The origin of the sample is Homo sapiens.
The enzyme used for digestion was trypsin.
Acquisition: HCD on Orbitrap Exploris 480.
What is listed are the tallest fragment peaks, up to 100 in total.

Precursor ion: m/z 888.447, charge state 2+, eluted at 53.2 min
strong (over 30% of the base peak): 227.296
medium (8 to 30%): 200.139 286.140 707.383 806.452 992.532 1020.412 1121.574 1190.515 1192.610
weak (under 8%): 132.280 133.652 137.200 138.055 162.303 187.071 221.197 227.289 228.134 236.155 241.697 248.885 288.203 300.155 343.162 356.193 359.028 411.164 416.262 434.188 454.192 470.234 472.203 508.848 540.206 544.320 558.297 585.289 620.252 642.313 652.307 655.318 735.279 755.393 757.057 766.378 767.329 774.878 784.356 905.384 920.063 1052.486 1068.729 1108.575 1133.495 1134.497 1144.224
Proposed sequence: NLQNNAEWVYQGAIR
Posterior probability: 99%
Share of listed intensity explained: 30%; Protein's organism: Homo sapiens; Residues whose order the peaks leave open: N1-L2, G12-A13, I14-R15
Identified fragments:
y2 +IR	288.203
y4 +GA	416.262
y5 +Q	544.320
y6 +Y	707.383
y7 +V	806.452
y8 +W	992.532
y9 +E	1121.574
y10 +A	1192.610
y13^2 +QNN	774.878
b2 +NL	228.134
b3 +Q	356.193
b4 +N	470.234
b6 +NA	655.318
b7 +E	784.356
b7-17	767.329
b9-17	1052.486
a2	200.139
Another precursor seems to contribute: GEVGEIGLDGLDGEDGDK (2+, m/z 887.90): b2 187.071, b3 286.140, b4 343.162, y4 434.188, b5 472.203, b6 585.289, y6 620.252, b7 642.313, y7 735.279, b8 755.393, y9 905.384, y10 1020.412, y11 1133.495, y12 1190.515